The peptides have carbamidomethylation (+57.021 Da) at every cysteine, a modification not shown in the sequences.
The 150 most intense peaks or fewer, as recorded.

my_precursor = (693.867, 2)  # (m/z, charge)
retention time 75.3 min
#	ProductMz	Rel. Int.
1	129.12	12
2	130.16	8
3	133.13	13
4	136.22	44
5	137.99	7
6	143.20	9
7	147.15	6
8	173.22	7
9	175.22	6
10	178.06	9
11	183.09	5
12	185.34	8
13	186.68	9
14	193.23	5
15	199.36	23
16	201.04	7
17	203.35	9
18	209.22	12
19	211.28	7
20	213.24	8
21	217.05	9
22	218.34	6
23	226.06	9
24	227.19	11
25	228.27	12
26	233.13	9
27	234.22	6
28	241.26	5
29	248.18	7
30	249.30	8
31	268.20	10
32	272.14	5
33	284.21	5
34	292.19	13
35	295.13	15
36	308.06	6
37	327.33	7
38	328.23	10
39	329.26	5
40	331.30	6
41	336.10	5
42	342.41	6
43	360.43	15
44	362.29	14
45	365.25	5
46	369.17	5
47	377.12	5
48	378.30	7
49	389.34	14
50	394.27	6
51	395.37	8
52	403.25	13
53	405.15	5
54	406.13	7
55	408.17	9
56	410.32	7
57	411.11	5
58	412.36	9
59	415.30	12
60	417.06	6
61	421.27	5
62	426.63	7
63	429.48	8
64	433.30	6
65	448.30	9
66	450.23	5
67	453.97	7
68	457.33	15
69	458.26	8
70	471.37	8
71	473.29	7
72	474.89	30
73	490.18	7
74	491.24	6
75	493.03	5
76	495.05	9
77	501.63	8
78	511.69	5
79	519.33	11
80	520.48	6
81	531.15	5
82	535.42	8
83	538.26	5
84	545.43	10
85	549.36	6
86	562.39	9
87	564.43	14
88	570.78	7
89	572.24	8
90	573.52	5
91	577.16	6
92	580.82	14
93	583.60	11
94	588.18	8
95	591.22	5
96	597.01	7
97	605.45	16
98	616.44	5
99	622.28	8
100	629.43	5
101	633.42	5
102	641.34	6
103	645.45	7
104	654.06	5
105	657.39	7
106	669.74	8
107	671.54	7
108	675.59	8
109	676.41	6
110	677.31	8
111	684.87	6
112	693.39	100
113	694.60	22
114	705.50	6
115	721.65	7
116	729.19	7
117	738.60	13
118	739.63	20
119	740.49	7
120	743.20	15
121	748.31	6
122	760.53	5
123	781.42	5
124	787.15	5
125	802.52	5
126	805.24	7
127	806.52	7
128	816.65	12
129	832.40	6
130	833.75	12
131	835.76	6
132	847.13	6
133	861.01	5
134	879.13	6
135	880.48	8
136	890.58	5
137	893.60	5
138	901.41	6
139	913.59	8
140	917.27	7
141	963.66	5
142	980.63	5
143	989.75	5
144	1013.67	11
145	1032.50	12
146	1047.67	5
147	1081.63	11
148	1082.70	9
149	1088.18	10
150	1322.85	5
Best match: AAYTFSTGLLTNK (0.98)
Mods: none; Molecular formula: C63H99N15O20; Theoretical neutral mass: 1385.7191 Da; Organism: Deinococcus radiodurans
Fragment assignments: 136.22 is imm(Y) | 389.34 is b4-H2O | 362.29 is y3 | 129.12 is y1-H2O | 1081.63 is y10 | 143.20 is b2 | 1082.70 is y10 isotope | 588.18 is y5 | 645.45 is y6 | 684.87 is p-H2O 2+ | 641.34 is b6 | 147.15 is y1 | 980.63 is y9

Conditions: The digesting enzyme was trypsin. Dissociation method: HCD. MS2 resolution: low (0.5 m/z tolerance).